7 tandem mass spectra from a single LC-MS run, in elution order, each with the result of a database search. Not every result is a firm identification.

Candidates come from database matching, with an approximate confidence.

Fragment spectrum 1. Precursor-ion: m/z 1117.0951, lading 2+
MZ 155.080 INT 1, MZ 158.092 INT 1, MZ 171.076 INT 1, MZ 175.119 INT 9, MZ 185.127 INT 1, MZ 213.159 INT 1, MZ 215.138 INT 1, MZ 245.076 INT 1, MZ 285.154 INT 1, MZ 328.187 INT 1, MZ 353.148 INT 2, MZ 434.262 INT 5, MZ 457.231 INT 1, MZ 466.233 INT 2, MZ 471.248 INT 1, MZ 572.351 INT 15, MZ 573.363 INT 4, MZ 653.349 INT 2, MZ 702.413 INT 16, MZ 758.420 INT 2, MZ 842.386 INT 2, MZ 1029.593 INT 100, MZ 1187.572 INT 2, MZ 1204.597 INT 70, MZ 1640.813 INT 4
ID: IVDLAHQGVRPC[Carbamidomethyl]DISRQLR 35%
Marked peaks:
MZ 155.080 INT 1 [?], MZ 158.092 INT 1 [y1-NH3], MZ 171.076 INT 1 [?], MZ 175.119 INT 9 [y1], MZ 185.127 INT 1 [?], MZ 213.159 INT 1 [b2], MZ 215.138 INT 1 [?], MZ 245.076 INT 1 [?], MZ 285.154 INT 1 [?], MZ 328.187 INT 1 [b3], MZ 353.148 INT 2 [?], MZ 434.262 INT 5 [?], MZ 457.231 INT 1 [?], MZ 466.233 INT 2 [?], MZ 471.248 INT 1 [?], MZ 572.351 INT 15 [?], MZ 573.363 INT 4 [?], MZ 653.349 INT 2 [?], MZ 702.413 INT 16 [?], MZ 758.420 INT 2 [?], MZ 842.386 INT 2 [?], MZ 1029.593 INT 100 [?], MZ 1187.572 INT 2 [?], MZ 1204.597 INT 70 [?], MZ 1640.813 INT 4 [?]

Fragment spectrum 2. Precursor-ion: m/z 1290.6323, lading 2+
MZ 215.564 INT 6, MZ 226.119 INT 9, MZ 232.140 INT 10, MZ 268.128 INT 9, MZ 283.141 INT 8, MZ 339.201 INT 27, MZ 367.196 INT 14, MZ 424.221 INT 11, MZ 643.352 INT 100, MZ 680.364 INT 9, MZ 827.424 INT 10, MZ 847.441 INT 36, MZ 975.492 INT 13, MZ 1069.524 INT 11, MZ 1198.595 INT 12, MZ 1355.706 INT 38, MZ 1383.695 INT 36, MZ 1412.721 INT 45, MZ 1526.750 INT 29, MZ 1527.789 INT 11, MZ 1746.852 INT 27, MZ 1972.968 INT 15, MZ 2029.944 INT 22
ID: GQP[Oxidation]GPVGPQGYNGPP[Oxidation]GLQGFP[Oxidation]GLQGR 25%
Marked peaks:
MZ 215.564 INT 6 [?], MZ 226.119 INT 9 [int(PQ)], MZ 232.140 INT 10 [y2], MZ 268.128 INT 9 [int(P[Oxidation]GP)], MZ 283.141 INT 8 [int(GPQ)], MZ 339.201 INT 27 [?], MZ 367.196 INT 14 [int(P[Oxidation]GPV)], MZ 424.221 INT 11 [int(P[Oxidation]GPVG)], MZ 643.352 INT 100 [y6], MZ 680.364 INT 9 [?], MZ 827.424 INT 10 [?], MZ 847.441 INT 36 [y8], MZ 975.492 INT 13 [y9], MZ 1069.524 INT 11 [?], MZ 1198.595 INT 12 [?], MZ 1355.706 INT 38 [y13], MZ 1383.695 INT 36 [?], MZ 1412.721 INT 45 [y14], MZ 1526.750 INT 29 [?], MZ 1527.789 INT 11 [?], MZ 1746.852 INT 27 [y17], MZ 1972.968 INT 15 [?], MZ 2029.944 INT 22 [?]

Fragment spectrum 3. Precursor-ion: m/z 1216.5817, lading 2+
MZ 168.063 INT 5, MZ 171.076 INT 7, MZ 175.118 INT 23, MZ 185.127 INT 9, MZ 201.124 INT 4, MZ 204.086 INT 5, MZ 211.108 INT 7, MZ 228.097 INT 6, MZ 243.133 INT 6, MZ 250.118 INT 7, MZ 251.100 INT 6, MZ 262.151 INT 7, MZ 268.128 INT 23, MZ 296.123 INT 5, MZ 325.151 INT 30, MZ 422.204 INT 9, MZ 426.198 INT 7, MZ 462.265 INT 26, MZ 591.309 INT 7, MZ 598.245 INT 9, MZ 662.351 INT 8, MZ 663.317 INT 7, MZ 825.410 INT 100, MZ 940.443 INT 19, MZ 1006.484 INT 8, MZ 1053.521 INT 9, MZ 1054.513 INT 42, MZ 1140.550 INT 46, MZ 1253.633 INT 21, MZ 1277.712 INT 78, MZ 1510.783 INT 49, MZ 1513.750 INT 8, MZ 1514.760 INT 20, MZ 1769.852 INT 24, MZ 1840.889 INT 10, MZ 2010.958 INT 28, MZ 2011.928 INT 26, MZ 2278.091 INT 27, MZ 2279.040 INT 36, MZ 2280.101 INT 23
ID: GPP[Oxidation]GPP[Oxidation]GASGDGSLLSLDYAELSSR 70%
Marked peaks:
MZ 168.063 INT 5 [?], MZ 171.076 INT 7 [int(P[Oxidation]G)], MZ 175.118 INT 23 [y1], MZ 185.127 INT 9 [?], MZ 201.124 INT 4 [int(SL)], MZ 204.086 INT 5 [?], MZ 211.108 INT 7 [int(PP[Oxidation])], MZ 228.097 INT 6 [?], MZ 243.133 INT 6 [int(EL)], MZ 250.118 INT 7 [b3-H2O], MZ 251.100 INT 6 [?], MZ 262.151 INT 7 [y2], MZ 268.128 INT 23 [b3], MZ 296.123 INT 5 [?], MZ 325.151 INT 30 [b4], MZ 422.204 INT 9 [b5], MZ 426.198 INT 7 [int(PP[Oxidation]GAS)], MZ 462.265 INT 26 [y4], MZ 591.309 INT 7 [y5], MZ 598.245 INT 9 [?], MZ 662.351 INT 8 [y6], MZ 663.317 INT 7 [b8], MZ 825.410 INT 100 [y7], MZ 940.443 INT 19 [y8], MZ 1006.484 INT 8 [?], MZ 1053.521 INT 9 [y9], MZ 1054.513 INT 42 [y21 2+], MZ 1140.550 INT 46 [y10], MZ 1253.633 INT 21 [y11], MZ 1277.712 INT 78 [?], MZ 1510.783 INT 49 [y14], MZ 1513.750 INT 8 [?], MZ 1514.760 INT 20 [?], MZ 1769.852 INT 24 [y17], MZ 1840.889 INT 10 [y18], MZ 2010.958 INT 28 [y20], MZ 2011.928 INT 26 [?], MZ 2278.091 INT 27 [y23], MZ 2279.040 INT 36 [?], MZ 2280.101 INT 23 [?]

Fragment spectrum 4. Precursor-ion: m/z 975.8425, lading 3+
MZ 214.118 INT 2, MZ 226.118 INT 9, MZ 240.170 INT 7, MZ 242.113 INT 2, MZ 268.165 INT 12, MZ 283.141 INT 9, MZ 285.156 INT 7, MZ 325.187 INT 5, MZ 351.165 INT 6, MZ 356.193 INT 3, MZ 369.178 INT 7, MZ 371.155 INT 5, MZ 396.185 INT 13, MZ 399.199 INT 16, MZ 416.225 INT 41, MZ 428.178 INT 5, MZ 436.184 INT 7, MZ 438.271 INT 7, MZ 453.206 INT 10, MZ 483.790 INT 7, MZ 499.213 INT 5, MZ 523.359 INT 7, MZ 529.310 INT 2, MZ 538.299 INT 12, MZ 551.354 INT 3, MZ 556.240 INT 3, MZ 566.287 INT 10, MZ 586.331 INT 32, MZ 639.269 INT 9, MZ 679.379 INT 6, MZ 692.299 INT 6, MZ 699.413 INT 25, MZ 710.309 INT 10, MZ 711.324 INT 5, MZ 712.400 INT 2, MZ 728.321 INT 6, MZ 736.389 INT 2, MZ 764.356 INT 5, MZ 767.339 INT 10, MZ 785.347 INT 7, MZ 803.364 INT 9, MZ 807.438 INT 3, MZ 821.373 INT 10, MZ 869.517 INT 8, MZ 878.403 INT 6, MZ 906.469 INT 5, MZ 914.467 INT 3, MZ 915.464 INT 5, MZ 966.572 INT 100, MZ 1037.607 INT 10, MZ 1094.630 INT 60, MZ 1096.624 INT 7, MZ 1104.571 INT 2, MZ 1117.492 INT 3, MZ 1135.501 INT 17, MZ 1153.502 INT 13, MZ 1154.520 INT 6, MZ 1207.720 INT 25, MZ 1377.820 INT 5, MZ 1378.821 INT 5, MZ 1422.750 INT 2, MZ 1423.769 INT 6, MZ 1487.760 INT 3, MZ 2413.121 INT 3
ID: GPSGEAGTAGPP[Oxidation]GTP[Oxidation]GPQGLLGAPGILGLPGSR 65%
Marked peaks:
MZ 214.118 INT 2 [a3], MZ 226.118 INT 9 [int(PQ)], MZ 240.170 INT 7 [?], MZ 242.113 INT 2 [b3], MZ 268.165 INT 12 [int(PGI)], MZ 283.141 INT 9 [int(GPQ)], MZ 285.156 INT 7 [y6-NH3 2+], MZ 325.187 INT 5 [int(GLPG)], MZ 351.165 INT 6 [?], MZ 356.193 INT 3 [?], MZ 369.178 INT 7 [int(PP[Oxidation]GT)], MZ 371.155 INT 5 [int(PSGE)], MZ 396.185 INT 13 [int(P[Oxidation]GPQ)], MZ 399.199 INT 16 [y4-NH3], MZ 416.225 INT 41 [y4], MZ 428.178 INT 5 [b5], MZ 436.184 INT 7 [?], MZ 438.271 INT 7 [int(PGILG)], MZ 453.206 INT 10 [int(P[Oxidation]GPQG)], MZ 483.790 INT 7 [y10 2+], MZ 499.213 INT 5 [b6], MZ 523.359 INT 7 [?], MZ 529.310 INT 2 [y5], MZ 538.299 INT 12 [?], MZ 551.354 INT 3 [int(PGILGL)], MZ 556.240 INT 3 [b7], MZ 566.287 INT 10 [?], MZ 586.331 INT 32 [y6], MZ 639.269 INT 9 [b8-H2O], MZ 679.379 INT 6 [?], MZ 692.299 INT 6 [?], MZ 699.413 INT 25 [y7], MZ 710.309 INT 10 [b9-H2O], MZ 711.324 INT 5 [?], MZ 712.400 INT 2 [?], MZ 728.321 INT 6 [b9], MZ 736.389 INT 2 [?], MZ 764.356 INT 5 [?], MZ 767.339 INT 10 [b10-H2O], MZ 785.347 INT 7 [b10], MZ 803.364 INT 9 [?], MZ 807.438 INT 3 [?], MZ 821.373 INT 10 [?], MZ 869.517 INT 8 [y9], MZ 878.403 INT 6 [?], MZ 906.469 INT 5 [?], MZ 914.467 INT 3 [?], MZ 915.464 INT 5 [?], MZ 966.572 INT 100 [y10], MZ 1037.607 INT 10 [y11], MZ 1094.630 INT 60 [y12], MZ 1096.624 INT 7 [?], MZ 1104.571 INT 2 [?], MZ 1117.492 INT 3 [?], MZ 1135.501 INT 17 [b14-H2O], MZ 1153.502 INT 13 [b14], MZ 1154.520 INT 6 [?], MZ 1207.720 INT 25 [y13], MZ 1377.820 INT 5 [y15], MZ 1378.821 INT 5 [y15 isotope], MZ 1422.750 INT 2 [?], MZ 1423.769 INT 6 [?], MZ 1487.760 INT 3 [?], MZ 2413.121 INT 3 [?]

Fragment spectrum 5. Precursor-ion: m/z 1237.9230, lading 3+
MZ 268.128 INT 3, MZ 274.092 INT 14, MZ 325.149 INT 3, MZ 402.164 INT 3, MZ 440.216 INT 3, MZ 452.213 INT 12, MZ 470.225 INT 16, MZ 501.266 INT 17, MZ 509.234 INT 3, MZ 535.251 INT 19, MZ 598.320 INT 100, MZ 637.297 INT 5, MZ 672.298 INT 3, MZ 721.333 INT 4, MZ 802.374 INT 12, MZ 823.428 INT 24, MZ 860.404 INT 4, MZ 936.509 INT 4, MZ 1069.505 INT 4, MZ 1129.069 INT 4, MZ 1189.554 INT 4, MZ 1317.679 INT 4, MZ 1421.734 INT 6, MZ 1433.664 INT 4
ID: TGDAGPVGP[Oxidation]P[Oxidation]GPPGP[Oxidation]P[Oxidation]GPPGPPSAGFDFSFLPQPPQEK 15% / TGDAGPVGP[Oxidation]PGPP[Oxidation]GP[Oxidation]P[Oxidation]GPPGPPSAGFDFSFLPQPPQEK 15%
Too few site-determining ions to place the modification firmly.
Marked peaks, assuming the first:
MZ 268.128 INT 3 [int(P[Oxidation]GP)], MZ 274.092 INT 14 [?], MZ 325.149 INT 3 [?], MZ 402.164 INT 3 [b5], MZ 440.216 INT 3 [?], MZ 452.213 INT 12 [int(PPQE)], MZ 470.225 INT 16 [?], MZ 501.266 INT 17 [y4], MZ 509.234 INT 3 [?], MZ 535.251 INT 19 [int(P[Oxidation]P[Oxidation]GPPG)], MZ 598.320 INT 100 [y5], MZ 637.297 INT 5 [b8-H2O], MZ 672.298 INT 3 [?], MZ 721.333 INT 4 [?], MZ 802.374 INT 12 [?], MZ 823.428 INT 24 [y7], MZ 860.404 INT 4 [?], MZ 936.509 INT 4 [y8], MZ 1069.505 INT 4 [?], MZ 1129.069 INT 4 [?], MZ 1189.554 INT 4 [b14], MZ 1317.679 INT 4 [y11], MZ 1421.734 INT 6 [?], MZ 1433.664 INT 4 [?]

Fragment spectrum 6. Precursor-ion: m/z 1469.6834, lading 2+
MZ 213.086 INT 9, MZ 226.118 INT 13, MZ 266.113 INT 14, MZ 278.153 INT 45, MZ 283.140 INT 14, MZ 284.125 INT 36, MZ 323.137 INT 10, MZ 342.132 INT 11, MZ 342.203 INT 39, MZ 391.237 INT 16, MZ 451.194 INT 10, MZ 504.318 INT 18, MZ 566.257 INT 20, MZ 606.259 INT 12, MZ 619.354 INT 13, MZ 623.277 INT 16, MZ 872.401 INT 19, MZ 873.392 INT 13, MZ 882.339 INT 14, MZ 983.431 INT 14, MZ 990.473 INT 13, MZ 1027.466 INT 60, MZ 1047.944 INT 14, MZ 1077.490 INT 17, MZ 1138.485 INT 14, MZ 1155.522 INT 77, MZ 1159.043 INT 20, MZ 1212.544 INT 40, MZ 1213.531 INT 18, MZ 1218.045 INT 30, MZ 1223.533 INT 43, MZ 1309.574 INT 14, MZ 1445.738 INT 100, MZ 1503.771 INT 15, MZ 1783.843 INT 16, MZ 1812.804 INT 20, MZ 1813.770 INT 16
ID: GPEGPQGPP[Oxidation]GHQGPPGPDEC[Carbamidomethyl]EILDIIMK 35%
Marked peaks:
MZ 213.086 INT 9 [int(PD)], MZ 226.118 INT 13 [int(PQ)], MZ 266.113 INT 14 [b3-H2O], MZ 278.153 INT 45 [y2], MZ 283.140 INT 14 [int(GPQ)], MZ 284.125 INT 36 [b3], MZ 323.137 INT 10 [b4-H2O], MZ 342.132 INT 11 [int(PDE)], MZ 342.203 INT 39 [int(ILD)], MZ 391.237 INT 16 [y3], MZ 451.194 INT 10 [?], MZ 504.318 INT 18 [y4], MZ 566.257 INT 20 [b6], MZ 606.259 INT 12 [b7-NH3], MZ 619.354 INT 13 [y5], MZ 623.277 INT 16 [b7], MZ 872.401 INT 19 [b10-H2O], MZ 873.392 INT 13 [?], MZ 882.339 INT 14 [?], MZ 983.431 INT 14 [?], MZ 990.473 INT 13 [?], MZ 1027.466 INT 60 [b11], MZ 1047.944 INT 14 [?], MZ 1077.490 INT 17 [?], MZ 1138.485 INT 14 [b12-NH3], MZ 1155.522 INT 77 [b12], MZ 1159.043 INT 20 [?], MZ 1212.544 INT 40 [b13], MZ 1213.531 INT 18 [?], MZ 1218.045 INT 30 [b24 2+], MZ 1223.533 INT 43 [?], MZ 1309.574 INT 14 [b14], MZ 1445.738 INT 100 [?], MZ 1503.771 INT 15 [?], MZ 1783.843 INT 16 [y16], MZ 1812.804 INT 20 [?], MZ 1813.770 INT 16 [?]

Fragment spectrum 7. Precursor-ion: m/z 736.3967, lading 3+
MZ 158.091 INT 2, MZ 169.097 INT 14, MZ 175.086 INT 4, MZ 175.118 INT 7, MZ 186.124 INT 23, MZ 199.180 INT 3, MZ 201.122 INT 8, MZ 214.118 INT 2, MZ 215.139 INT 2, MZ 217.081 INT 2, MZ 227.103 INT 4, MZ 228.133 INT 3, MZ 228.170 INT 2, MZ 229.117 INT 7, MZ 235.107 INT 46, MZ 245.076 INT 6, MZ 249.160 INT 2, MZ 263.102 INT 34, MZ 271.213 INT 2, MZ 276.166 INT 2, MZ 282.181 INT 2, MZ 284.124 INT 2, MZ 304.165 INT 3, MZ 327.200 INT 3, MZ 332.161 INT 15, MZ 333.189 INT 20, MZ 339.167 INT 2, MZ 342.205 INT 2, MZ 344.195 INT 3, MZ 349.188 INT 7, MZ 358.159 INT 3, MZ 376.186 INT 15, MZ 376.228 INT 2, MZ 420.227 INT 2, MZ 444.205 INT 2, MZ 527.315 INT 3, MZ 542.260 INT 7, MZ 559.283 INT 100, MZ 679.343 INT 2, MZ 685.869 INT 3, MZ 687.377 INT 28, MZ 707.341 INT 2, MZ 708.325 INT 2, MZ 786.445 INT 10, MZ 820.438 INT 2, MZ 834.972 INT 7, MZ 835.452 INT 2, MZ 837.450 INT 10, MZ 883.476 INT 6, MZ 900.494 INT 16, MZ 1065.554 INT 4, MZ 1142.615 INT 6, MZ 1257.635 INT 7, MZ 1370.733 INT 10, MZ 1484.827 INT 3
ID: DFLYK[Carbamidomethyl]IIDELNVKPEGTR 75%
Marked peaks:
MZ 158.091 INT 2 [y1-NH3], MZ 169.097 INT 14 [?], MZ 175.086 INT 4 [?], MZ 175.118 INT 7 [y1], MZ 186.124 INT 23 [int(NV-CO)], MZ 199.180 INT 3 [?], MZ 201.122 INT 8 [int(ID-CO)], MZ 214.118 INT 2 [int(NV)], MZ 215.139 INT 2 [?], MZ 217.081 INT 2 [int(DE-CO)], MZ 227.103 INT 4 [int(PE)], MZ 228.133 INT 3 [int(LN)], MZ 228.170 INT 2 [int(VK)], MZ 229.117 INT 7 [int(ID)], MZ 235.107 INT 46 [a2], MZ 245.076 INT 6 [int(DE)], MZ 249.160 INT 2 [?], MZ 263.102 INT 34 [b2], MZ 271.213 INT 2 [?], MZ 276.166 INT 2 [y2], MZ 282.181 INT 2 [?], MZ 284.124 INT 2 [int(PEG)], MZ 304.165 INT 3 [?], MZ 327.200 INT 3 [int(LNV)], MZ 332.161 INT 15 [?], MZ 333.189 INT 20 [y3], MZ 339.167 INT 2 [?], MZ 342.205 INT 2 [int(IID)], MZ 344.195 INT 3 [y6 2+], MZ 349.188 INT 7 [int(YK[Carbamidomethyl])], MZ 358.159 INT 3 [int(IDE)], MZ 376.186 INT 15 [b3], MZ 376.228 INT 2 [?], MZ 420.227 INT 2 [?], MZ 444.205 INT 2 [?], MZ 527.315 INT 3 [int(K[Carbamidomethyl]IID)], MZ 542.260 INT 7 [y5-NH3], MZ 559.283 INT 100 [y5], MZ 679.343 INT 2 [?], MZ 685.869 INT 3 [y12 2+], MZ 687.377 INT 28 [y6], MZ 707.341 INT 2 [b5-NH3], MZ 708.325 INT 2 [?], MZ 786.445 INT 10 [y7], MZ 820.438 INT 2 [b6-NH3], MZ 834.972 INT 7 [y14 2+], MZ 835.452 INT 2 [?], MZ 837.450 INT 10 [b6], MZ 883.476 INT 6 [y8-NH3], MZ 900.494 INT 16 [y8], MZ 1065.554 INT 4 [b8], MZ 1142.615 INT 6 [y10], MZ 1257.635 INT 7 [y11], MZ 1370.733 INT 10 [y12], MZ 1484.827 INT 3 [?]

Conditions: The biological source of the sample is Homo sapiens. Sample details: material: skin, hip. Proteins were subjected to digestion with trypsin. The spectra were recorded on LTQ Orbitrap Velos.